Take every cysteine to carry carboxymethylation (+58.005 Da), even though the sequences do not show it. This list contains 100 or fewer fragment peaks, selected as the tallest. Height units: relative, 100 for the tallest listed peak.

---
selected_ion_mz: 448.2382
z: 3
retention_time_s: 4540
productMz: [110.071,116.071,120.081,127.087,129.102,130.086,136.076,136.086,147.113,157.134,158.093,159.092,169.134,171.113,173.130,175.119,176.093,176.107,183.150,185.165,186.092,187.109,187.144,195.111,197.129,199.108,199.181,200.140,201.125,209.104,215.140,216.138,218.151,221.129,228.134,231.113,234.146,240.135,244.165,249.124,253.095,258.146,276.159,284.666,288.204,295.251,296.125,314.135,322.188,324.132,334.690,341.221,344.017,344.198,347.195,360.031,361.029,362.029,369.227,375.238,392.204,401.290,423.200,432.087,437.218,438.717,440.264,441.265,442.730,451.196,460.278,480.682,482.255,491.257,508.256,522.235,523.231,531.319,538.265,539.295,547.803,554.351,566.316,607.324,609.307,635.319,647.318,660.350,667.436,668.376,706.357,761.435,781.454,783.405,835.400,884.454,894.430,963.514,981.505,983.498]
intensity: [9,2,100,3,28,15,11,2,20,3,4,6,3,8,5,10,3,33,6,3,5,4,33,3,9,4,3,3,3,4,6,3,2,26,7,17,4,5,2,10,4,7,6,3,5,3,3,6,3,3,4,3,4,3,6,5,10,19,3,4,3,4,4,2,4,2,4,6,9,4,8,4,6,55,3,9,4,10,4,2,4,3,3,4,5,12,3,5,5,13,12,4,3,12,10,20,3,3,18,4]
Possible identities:
- FTLPTDHALAEK | 99%
Mods: none
Formula: C61H95N15O19
Precursor error: -0.1 ppm
Cleavages seen: 10 of 11
Protein: Metalloreductase STEAP3 (STEAP3, Q658P3)
Protein positions: 473-484
Organism: Homo sapiens
Observed mass: 1341.693 Da
Annotated peaks: 120.081 imm. F, 491.257 y9^2, 187.144 internal TL-CO, 129.102 y1-H2O, 221.129 a2, 884.454 y8, 147.113 y1, 981.505 y9, 231.113 b2-H2O, 130.086 y1-NH3, 668.376 y6, 783.405 y7, 635.319 internal PTDHAL, 249.124 b2, 531.319 y5, 522.235 internal PTDHA, 197.129 internal TL-H2O, 442.730 y8^2, 110.071 imm. H, 460.278 y4, 171.113 internal PT-CO, 258.146 y2-H2O, 215.140 internal TL, 276.159 y2, 482.255 y9-H2O^2, 314.135 internal PTD, 347.195 y3, 451.196 internal PTDH, 437.218 internal DHAL, 209.104 internal HA, 334.690 y6^2, 199.108 internal PT, 253.095 internal DH, 547.803 y10^2, 324.132 internal DHA, 322.188 internal HAL, 296.125 internal PTD-H2O, 392.204 y7^2, 344.198 b3-H2O, 539.295 y10-NH3^2

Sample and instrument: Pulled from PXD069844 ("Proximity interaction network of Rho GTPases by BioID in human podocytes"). The origin of the sample is Homo sapiens. Sample conditions: material: immortalized podocytes, streptavidin pulldown; treatment: BioID bait Cdc42; genotype: wild type. Proteolytic enzyme: trypsin. The peptides were measured on Orbitrap Fusion.